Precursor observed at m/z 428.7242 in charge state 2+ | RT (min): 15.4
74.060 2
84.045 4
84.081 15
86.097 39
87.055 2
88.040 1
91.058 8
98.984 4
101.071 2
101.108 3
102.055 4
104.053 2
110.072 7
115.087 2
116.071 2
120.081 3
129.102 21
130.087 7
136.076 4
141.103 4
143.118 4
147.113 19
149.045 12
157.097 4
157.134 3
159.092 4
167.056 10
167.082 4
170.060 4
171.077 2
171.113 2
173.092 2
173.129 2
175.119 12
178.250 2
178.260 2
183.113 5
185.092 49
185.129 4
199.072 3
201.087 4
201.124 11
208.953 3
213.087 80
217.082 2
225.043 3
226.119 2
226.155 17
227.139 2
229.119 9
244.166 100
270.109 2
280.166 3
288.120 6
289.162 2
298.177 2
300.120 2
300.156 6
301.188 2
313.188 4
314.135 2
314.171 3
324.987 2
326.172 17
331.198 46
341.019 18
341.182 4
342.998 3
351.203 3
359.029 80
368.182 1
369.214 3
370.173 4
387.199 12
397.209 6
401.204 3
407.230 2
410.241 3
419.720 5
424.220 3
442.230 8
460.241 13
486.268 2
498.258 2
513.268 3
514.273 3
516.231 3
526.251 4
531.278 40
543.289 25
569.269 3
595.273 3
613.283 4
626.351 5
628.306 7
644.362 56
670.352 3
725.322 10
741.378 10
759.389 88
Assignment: PDLAESPK, probable, 90%
Modified residues: none | Elemental formula: C37H61N9O14 | Bond coverage: 7 of 7 | Residues the ladder does not order: none
Matched peaks: imm(E-H2O) 84.045, imm(K-NH3) 84.081, imm(L/I) 86.097, imm(D) 88.040, imm(K) 101.108, imm(E) 102.055, y1-H2O 129.102, y1-NH3 130.087, y1 147.113, internal LA-CO 157.134, internal AE-CO 173.092, a2 185.092, internal LA 185.129, internal ES-H2O 199.072, internal AE 201.087, internal DL-CO 201.124, b2 213.087, internal ES 217.082, y2-H2O 226.155, y2-NH3 227.139, internal DL 229.119, y2 244.166, internal AES-H2O 270.109, internal AES 288.120, a3 298.177, internal DLA 300.156, y3-H2O 313.188, internal ESP 314.135, y3-NH3 314.171, b3 326.172, y3 331.198, a4 369.214, b4 397.209, internal LAES 401.204, prec-H2O++ 419.720, y4-H2O 442.230, y4 460.241, a5 498.258, y5-H2O 513.268, b5 526.251, y5 531.278, b6-H2O 595.273, b6 613.283, y6-H2O 626.351, y6 644.362, y7-H2O 741.378, y7 759.389

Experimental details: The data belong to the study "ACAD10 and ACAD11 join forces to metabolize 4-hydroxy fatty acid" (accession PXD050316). The sample was taken from Homo sapiens. Proteins were proteolysed with trypsin. The spectra come from Orbitrap Fusion Lumos, and fragmentation was by HCD.